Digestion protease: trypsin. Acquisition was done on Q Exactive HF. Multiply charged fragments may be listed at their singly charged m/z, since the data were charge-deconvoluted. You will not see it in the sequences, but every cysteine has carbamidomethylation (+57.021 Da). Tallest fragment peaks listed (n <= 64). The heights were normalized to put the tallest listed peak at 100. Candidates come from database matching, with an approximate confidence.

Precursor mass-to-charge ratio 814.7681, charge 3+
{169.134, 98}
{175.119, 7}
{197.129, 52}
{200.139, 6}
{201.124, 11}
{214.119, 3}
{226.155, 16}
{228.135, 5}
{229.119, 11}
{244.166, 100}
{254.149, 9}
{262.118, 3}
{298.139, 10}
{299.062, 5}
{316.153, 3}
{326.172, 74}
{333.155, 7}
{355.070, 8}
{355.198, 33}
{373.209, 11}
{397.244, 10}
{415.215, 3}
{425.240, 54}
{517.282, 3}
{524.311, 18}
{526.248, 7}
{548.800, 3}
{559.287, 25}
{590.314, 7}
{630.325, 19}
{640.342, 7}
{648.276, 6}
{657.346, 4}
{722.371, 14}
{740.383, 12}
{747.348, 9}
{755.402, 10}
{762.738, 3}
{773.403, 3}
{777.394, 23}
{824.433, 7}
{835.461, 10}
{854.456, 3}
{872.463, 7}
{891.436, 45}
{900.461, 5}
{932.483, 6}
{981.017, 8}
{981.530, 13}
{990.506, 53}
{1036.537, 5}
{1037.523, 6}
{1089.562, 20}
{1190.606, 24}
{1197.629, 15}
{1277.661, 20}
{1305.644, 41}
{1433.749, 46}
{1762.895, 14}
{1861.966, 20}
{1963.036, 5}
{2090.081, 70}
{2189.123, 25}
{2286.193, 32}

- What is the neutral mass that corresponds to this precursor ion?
  2441.282 Da, where the mass equals 3 times (m/z − 1.00728).

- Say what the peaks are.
  244.166: y2 | 373.209: y3 | 559.287: y4 | 630.325: y5 | 777.394: y6 | 891.436: y7 | 990.506: y8 | 1089.562: y9 | 1190.606: y10 | 1305.644: y11 | 1433.749: y12 | 824.433: y14(2+) | 1762.895: y15 | 1861.966: y16 | 981.017: y17(2+) | 2090.081: y18 | 2189.123: y19 | 2286.193: y20 | 762.738: y20(3+) | 254.149: b3 | 355.198: y3-H2O | 1036.537: y18-H2O(2+) | 226.155: a3 | 169.134: VP-CO internal | 197.129: VP internal | 201.124: TV internal | 214.119: VN internal | 229.119: VE internal | 262.118: NF internal | 326.172: PVE internal | 333.155: NFA internal | 415.215: VVDT internal | 425.240: VPVE internal | 524.311: PVEVV internal

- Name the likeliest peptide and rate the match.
  1) GVPVEVVDTIKDTVVNFAWEPK, 99%